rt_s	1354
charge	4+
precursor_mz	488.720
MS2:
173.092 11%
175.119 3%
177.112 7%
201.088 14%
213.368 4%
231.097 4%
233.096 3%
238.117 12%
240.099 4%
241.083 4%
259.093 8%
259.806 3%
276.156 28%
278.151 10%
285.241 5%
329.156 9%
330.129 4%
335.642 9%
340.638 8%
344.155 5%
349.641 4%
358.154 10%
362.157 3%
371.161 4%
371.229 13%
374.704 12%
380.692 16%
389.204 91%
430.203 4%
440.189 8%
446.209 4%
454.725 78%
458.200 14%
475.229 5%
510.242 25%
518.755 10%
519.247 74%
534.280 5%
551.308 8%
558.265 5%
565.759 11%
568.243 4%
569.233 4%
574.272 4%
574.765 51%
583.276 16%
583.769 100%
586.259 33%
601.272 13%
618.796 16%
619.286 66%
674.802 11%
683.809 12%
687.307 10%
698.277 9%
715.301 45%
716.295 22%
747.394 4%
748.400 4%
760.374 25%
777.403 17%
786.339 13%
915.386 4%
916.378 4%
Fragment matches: y1 (175.119), y4 (551.308), y4(2+) (276.156), y6 (777.403), y6(2+) (389.204), y6(3+) (259.806), y7(2+) (454.725), y8(2+) (519.247), y9(2+) (583.769), y10(2+) (619.286), y11(2+) (683.809), b3 (329.156), b4 (458.200), b5 (586.259), b6 (715.301), b6(2+) (358.154), b7 (786.339), b8 (915.386), y4-NH3 (534.280), y6-NH3 (760.374), y6-NH3(2+) (380.692), y7-NH3(2+) (446.209), y8-H2O(2+) (510.242), y9-H2O(2+) (574.765), y11-H2O(2+) (674.802), b4-H2O (440.189), b5-H2O (568.243), b5-NH3 (569.233), b6-NH3 (698.277), b6-NH3(2+) (349.641), a4 (430.203), a5 (558.265), a6 (687.307), int EA-CO (173.092), int EA (201.088), int EQ[Deamidated]-CO (231.097), int EQ[Deamidated]-H2O (241.083), int EQ[Deamidated] (259.093), int EAE (330.129)
Possible identities:
1. DGREQEAEQ[Deamidated]MPEYRGR - 99%
Modifications: deamidation on Q9; Formula: C78H122N26O31S; Share of listed intensity explained: 80%; Source protein: Butyrophilin subfamily 1 member A1 (BTN1A1, Q13410); Measured neutral mass: 1950.851 Da; Stretches of unproven order: D1-R3, P11-E12, Y13-G15

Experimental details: The sample was sourced from Homo sapiens. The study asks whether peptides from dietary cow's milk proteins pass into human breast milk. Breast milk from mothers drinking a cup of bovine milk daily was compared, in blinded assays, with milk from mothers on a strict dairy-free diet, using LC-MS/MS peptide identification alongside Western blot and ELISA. Experimental condition: material: breast milk. Cleavage enzyme: trypsin. Fragmented by HCD.